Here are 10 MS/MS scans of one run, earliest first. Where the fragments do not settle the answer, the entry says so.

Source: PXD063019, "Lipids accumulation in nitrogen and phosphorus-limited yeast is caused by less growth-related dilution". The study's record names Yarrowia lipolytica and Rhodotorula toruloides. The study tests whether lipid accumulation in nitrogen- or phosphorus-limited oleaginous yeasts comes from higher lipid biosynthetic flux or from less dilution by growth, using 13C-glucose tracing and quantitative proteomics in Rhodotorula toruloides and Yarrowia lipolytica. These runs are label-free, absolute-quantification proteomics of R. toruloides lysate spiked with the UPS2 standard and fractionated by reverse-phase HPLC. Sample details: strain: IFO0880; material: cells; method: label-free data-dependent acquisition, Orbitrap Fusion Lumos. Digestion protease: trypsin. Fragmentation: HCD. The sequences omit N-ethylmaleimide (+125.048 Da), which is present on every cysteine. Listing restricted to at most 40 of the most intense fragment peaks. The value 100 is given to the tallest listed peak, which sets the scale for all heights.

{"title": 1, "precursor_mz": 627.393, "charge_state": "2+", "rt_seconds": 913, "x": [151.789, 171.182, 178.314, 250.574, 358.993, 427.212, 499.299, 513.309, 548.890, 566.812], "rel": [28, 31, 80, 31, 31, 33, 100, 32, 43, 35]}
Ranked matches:
  SLGVRTPRVLR	40%
Explained peaks: {"513.31": "b5"}

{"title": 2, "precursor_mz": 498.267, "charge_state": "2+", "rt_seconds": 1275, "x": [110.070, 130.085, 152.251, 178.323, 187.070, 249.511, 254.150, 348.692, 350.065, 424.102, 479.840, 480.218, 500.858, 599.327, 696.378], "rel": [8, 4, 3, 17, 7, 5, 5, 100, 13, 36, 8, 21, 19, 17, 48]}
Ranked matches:
  EGIPPAQQR	75%
Explained peaks: {"599.33": "y5", "696.38": "y6", "348.69": "y6++", "187.07": "b2"}

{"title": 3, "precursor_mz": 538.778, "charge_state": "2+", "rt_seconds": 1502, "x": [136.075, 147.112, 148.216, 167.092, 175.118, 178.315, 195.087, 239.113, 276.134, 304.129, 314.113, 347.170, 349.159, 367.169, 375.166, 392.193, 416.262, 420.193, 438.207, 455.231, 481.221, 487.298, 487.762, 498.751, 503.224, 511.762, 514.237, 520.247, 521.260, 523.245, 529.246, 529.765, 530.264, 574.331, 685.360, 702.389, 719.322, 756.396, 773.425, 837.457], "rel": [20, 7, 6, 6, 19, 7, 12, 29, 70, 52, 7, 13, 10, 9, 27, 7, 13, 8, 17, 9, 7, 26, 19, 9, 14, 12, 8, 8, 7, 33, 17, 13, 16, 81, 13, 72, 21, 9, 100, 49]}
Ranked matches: unknown

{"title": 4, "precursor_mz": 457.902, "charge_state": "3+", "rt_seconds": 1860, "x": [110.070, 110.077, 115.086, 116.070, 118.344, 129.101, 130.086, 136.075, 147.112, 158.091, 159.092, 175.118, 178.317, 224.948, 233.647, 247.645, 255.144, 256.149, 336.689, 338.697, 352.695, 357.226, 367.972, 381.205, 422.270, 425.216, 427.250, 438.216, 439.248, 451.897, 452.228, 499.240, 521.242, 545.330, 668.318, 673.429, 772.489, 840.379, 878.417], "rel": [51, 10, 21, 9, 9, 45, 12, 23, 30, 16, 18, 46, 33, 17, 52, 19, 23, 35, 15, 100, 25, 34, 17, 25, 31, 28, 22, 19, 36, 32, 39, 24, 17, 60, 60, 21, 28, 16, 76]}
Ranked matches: no confident match

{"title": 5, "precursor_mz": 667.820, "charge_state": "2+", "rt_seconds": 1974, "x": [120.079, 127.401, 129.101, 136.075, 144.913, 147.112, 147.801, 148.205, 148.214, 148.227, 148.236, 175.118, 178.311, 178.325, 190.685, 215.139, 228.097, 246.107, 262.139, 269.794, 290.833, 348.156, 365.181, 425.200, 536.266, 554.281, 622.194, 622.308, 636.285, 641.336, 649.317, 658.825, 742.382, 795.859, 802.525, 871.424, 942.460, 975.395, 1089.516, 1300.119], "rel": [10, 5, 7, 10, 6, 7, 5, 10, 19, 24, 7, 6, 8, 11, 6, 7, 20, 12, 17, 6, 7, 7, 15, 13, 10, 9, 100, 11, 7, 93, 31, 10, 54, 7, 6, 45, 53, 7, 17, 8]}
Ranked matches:
  SSAFAETPSPANR	99%
Mods: none
Explained peaks: {"175.12": "y1", "641.34": "y6", "742.38": "y7", "871.42": "y8", "942.46": "y9", "246.11": "b3", "536.27": "y10-H2O++", "228.10": "b3-H2O", "348.16": "int(FAE)", "120.08": "F immonium"}

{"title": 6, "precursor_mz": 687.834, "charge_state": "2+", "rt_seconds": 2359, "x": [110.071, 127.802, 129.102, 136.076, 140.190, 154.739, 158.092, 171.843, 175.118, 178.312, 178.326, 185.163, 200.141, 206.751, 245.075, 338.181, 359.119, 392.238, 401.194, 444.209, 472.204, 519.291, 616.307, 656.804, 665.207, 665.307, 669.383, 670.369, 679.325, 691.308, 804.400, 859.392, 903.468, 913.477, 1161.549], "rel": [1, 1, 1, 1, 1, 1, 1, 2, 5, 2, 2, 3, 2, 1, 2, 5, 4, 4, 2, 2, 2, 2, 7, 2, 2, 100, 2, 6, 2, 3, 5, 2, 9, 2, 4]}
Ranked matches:
  DENIVITHDYR	95%
Mods: none
Explained peaks: {"175.12": "y1", "338.18": "y2", "691.31": "y5", "804.40": "y6", "903.47": "y7", "245.08": "b2", "359.12": "b3", "472.20": "b4", "158.09": "y1-NH3", "444.21": "a4", "679.33": "prec-NH3++", "110.07": "H immonium", "136.08": "Y immonium"}

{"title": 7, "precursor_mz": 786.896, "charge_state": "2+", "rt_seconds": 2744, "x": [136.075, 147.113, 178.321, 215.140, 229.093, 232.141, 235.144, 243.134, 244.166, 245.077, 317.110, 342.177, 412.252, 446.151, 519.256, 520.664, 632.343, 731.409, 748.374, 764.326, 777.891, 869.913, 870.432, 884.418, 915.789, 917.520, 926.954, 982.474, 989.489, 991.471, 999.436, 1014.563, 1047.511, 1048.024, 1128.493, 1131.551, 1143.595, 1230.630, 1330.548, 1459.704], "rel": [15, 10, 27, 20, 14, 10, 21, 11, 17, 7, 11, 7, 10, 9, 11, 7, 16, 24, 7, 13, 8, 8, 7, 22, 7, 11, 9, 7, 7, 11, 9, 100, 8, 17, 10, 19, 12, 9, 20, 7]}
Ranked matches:
  ISGGDEPSVVISGEAR	90%
Mods: none
Explained peaks: {"519.26": "y5", "632.34": "y6", "731.41": "y7", "917.52": "y9", "1014.56": "y10", "1143.60": "y11", "1459.70": "y15", "777.89": "prec-H2O++", "317.11": "int(SGGD)"}

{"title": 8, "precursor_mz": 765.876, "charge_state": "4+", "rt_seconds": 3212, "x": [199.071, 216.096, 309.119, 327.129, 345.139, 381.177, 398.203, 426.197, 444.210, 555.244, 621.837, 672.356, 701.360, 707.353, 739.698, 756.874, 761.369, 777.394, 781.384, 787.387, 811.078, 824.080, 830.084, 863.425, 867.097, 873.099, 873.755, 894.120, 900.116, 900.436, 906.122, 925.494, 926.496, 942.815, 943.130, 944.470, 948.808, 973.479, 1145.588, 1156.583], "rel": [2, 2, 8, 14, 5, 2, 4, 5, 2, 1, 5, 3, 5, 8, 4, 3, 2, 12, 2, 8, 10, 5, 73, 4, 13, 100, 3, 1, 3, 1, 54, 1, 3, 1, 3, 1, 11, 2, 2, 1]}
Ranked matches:
  ESQVEGTLDRPSTMWTPPSREEMLRK	90%
Mods: none
Explained peaks: {"621.84": "y10++", "672.36": "y11++", "973.48": "y16++", "701.36": "y17+++", "739.70": "y18+++", "777.39": "y19+++", "811.08": "y20+++", "830.08": "y21+++", "873.10": "y22+++", "906.12": "y23+++", "948.81": "y24+++", "345.14": "b3", "444.21": "b4", "756.87": "y12-NH3++", "1156.58": "y19-H2O++", "199.07": "b2-H2O", "327.13": "b3-H2O", "426.20": "b4-H2O", "555.24": "b5-H2O", "761.37": "prec-H2O++++", "216.10": "int(SQ)"}

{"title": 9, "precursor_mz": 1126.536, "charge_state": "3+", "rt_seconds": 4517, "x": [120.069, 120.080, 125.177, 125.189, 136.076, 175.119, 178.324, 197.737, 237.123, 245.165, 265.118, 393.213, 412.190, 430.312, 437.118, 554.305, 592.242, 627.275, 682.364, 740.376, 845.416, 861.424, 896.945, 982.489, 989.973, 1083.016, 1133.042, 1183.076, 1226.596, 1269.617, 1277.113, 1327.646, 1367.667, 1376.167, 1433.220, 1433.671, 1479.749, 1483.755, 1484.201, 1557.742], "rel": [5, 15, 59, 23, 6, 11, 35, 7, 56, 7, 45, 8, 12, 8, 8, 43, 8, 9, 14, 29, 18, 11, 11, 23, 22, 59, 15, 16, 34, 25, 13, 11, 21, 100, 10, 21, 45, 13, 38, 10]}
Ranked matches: unknown

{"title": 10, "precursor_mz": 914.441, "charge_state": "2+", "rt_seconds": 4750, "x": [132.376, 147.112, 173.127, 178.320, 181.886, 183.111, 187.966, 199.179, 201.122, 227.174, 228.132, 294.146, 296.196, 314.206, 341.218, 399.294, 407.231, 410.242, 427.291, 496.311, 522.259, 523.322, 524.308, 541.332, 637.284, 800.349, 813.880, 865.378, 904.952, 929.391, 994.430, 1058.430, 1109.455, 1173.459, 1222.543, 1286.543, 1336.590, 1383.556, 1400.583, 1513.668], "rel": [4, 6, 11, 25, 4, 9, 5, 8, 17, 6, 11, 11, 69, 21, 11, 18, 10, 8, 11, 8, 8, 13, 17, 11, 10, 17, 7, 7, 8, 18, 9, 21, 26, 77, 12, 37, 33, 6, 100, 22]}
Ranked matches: unassigned